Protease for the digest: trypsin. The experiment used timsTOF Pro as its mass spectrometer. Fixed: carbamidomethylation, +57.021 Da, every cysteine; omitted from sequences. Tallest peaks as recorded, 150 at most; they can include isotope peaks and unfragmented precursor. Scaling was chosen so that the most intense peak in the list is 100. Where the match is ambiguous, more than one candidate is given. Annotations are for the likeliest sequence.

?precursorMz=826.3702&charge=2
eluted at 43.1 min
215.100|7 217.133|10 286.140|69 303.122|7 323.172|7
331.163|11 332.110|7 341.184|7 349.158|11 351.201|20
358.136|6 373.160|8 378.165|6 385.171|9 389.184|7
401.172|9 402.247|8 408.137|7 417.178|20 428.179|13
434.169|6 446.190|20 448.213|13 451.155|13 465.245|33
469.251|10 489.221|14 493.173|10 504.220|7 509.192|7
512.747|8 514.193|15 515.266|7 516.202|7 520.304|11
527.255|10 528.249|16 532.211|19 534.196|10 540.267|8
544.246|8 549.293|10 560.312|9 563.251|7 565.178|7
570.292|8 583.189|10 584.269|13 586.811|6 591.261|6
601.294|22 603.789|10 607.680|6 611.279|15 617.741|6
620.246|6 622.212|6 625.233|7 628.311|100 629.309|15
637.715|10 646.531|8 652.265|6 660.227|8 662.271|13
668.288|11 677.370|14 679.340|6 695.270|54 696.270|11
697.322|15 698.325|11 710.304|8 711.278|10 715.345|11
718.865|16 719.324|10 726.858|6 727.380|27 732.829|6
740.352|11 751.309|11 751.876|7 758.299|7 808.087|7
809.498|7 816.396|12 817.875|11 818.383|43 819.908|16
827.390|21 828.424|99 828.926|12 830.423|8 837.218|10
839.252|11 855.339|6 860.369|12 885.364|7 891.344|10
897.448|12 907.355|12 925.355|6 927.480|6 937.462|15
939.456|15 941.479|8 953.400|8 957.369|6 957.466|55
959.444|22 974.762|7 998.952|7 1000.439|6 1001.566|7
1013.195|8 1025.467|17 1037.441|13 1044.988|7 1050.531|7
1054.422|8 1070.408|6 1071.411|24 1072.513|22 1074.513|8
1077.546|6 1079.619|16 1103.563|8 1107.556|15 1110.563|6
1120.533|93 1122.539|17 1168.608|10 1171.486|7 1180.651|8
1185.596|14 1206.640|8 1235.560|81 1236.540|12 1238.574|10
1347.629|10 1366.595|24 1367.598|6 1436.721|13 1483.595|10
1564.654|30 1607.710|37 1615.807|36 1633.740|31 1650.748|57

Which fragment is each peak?
351.201 [y_3 +FGK], 465.245 [y_4 +N], 628.311 [y_5 +Y], 727.380 [y_6 +V], 828.424 [y_7 +T], 957.466 [y_8 +E], 1120.533 [y_9 +Y], 1235.560 [y_10 +D], 1366.595 [y_11 +M], 740.352 [y_12 2+ +L], 286.140 [b_3 +GDL], 417.178 [b_4 +M], 532.211 [b_5 +D], 695.270 [b_6 +Y], 925.355 [b_8 +ET], 448.213 [y_4-NH3], 611.279 [y_5-NH3], 939.456 [y_8-H2O], 514.193 [b_5-H2O], 907.355 [b_8-H2O], 389.184 [a_4], 408.137 [DYE internal], 629.309 [y_5 isotope], 696.270 [b_6 isotope], 1367.598 [y_11 isotope]

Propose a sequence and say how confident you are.
GDLMDYETVYNFGK
Match probability: 99%

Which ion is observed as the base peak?
The ion y_5 gives the peak at m/z 628.311; it corresponds to the last 5 residues (YNFGK), charge 1+.